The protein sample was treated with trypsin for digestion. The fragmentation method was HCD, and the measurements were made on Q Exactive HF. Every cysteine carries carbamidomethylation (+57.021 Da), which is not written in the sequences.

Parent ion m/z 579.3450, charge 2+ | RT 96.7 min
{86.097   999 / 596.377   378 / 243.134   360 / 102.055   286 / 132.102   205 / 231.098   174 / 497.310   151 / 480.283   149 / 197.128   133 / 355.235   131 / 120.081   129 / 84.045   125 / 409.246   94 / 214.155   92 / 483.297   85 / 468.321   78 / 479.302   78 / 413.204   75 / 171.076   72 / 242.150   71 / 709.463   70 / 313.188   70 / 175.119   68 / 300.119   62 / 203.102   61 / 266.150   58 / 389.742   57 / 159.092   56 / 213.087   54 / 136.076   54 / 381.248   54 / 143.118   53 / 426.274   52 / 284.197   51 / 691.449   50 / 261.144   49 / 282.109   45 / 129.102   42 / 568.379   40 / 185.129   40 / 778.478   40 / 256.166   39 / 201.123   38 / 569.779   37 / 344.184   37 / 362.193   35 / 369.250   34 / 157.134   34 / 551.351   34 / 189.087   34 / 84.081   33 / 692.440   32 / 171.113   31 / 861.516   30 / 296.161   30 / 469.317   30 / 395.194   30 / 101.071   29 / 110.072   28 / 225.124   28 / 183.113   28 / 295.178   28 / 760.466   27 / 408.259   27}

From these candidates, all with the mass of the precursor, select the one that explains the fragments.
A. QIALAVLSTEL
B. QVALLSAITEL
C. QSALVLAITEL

Choose A, QIALAVLSTEL. Matches among the b and y ions: 9 for A, 3 for B and 3 for C.

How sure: 0.99
Explained peaks: 86.097 is imm(L/I), 596.377 is b6, 243.134 is y2-18, 102.055 is imm(E), 132.102 is y1, 231.098 is int(TE), 497.310 is b5, 480.283 is b5-17, 355.235 is int(ALAV), 84.045 is imm(E-18), 409.246 is b4-17, 214.155 is a2, 479.302 is b5-18, 171.076 is int(ST-18), 242.150 is b2, 709.463 is b7, 313.188 is b3, 203.102 is int(TE-28), 213.087 is int(TE-18), 143.118 is int(AV-28), 426.274 is b4, 284.197 is int(LAV), 691.449 is b7-18, 261.144 is y2, 568.379 is a6, 185.129 is int(IA), 778.478 is b8-18, 256.166 is int(ALA), 201.123 is int(LS), 344.184 is y3-18, 362.193 is y3, 369.250 is int(IALA), 157.134 is int(IA-28), 189.087 is int(ST), 692.440 is b7-17, 171.113 is int(AV), 296.161 is b3-17, 469.317 is a5, 101.071 is a1, 225.124 is b2-17, 183.113 is int(LS-18), 295.178 is b3-18, 408.259 is b4-18